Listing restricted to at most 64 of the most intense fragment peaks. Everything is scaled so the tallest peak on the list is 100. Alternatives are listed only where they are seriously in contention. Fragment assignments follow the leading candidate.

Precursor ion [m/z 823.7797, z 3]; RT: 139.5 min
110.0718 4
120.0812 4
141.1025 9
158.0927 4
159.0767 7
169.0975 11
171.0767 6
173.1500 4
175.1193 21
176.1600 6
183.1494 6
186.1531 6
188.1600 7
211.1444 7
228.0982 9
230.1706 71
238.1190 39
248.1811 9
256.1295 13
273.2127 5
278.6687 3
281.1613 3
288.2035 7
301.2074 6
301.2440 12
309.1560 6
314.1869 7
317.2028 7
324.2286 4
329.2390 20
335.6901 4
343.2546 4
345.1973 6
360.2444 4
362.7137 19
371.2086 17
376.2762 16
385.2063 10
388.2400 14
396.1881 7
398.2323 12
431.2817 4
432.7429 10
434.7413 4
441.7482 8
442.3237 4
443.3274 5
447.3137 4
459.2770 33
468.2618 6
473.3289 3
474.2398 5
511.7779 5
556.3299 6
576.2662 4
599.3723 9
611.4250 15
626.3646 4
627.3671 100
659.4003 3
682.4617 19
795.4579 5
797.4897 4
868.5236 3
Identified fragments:
175.1193 → y1 +R
288.2035 → y2 +L
611.4250 → y5 +PLL
682.4617 → y6 +A
797.4897 → y7 +D
868.5236 → y8 +A
317.2028 → b1 +[TMT6plex]-S
388.2400 → b2 +A
459.2770 → b3 +A
556.3299 → b4 +P
627.3671 → b5 +A
795.4579 → b7 +PA
158.0927 → y1-NH3
360.2444 → a2
431.2817 → a3
599.3723 → a5
238.1190 → internal-PAS-H2O
256.1295 → internal-PAS
324.2286 → internal-PLL
230.1706 → cleaved tag
Putative IDs:
1) [TMT6plex]-SAAPAPASASASSTSGAADAPLLLR [near certain, 99%]
Modifications: a TMT 6/10/11-plex tag on the N-terminus
Formula: C102[13C]4H178N29[15N]O37
Theoretical neutral mass: 2468.3074 Da
Error: +4.0 ppm
Bonds covered: 12 of 24
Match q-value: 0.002
Precursor neutral mass: 2468.317 Da
Specificity: one end was not made by the enzyme

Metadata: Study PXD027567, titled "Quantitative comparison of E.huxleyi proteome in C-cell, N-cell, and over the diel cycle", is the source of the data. The specimen is from Emiliania huxleyi. Cleavage enzyme: trypsin. Acquisition details: instrument Q Exactive HF, fragmentation HCD.